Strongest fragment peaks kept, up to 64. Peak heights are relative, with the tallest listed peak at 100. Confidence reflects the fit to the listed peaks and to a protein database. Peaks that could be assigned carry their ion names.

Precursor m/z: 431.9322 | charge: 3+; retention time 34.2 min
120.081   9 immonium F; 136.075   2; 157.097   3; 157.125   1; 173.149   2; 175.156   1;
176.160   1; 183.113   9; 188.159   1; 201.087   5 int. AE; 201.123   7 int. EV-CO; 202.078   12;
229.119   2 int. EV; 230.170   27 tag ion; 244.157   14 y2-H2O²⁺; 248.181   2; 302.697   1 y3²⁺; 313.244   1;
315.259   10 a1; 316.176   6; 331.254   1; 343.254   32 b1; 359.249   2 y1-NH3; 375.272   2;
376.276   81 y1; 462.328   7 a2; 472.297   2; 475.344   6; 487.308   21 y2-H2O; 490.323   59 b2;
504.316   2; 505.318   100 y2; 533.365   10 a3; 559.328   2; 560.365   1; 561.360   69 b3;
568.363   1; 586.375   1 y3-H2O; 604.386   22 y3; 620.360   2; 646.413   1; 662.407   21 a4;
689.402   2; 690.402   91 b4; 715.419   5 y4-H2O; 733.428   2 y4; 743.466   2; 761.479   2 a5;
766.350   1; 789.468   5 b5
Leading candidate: [TMT6plex]-LFAEVEK[TMT6plex]
Estimated confidence: 80%
Other contenders: [TMT6plex]-IFAEVEK[TMT6plex], 15%
The I/L forms fit the peaks equally well.

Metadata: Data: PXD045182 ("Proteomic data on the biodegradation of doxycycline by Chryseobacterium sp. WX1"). The origin of the sample is Chryseobacterium sp. P567. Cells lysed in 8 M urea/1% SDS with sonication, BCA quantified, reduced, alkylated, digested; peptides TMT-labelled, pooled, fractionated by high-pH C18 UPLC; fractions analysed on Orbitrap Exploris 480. Sample details: strain: WX1; material: cells; time: 24 h; medium: doxycycline degradation medium. Proteins were cut into peptides with trypsin. The peptide ions were fragmented by HCD; the mass spectrometer was Orbitrap Exploris 480.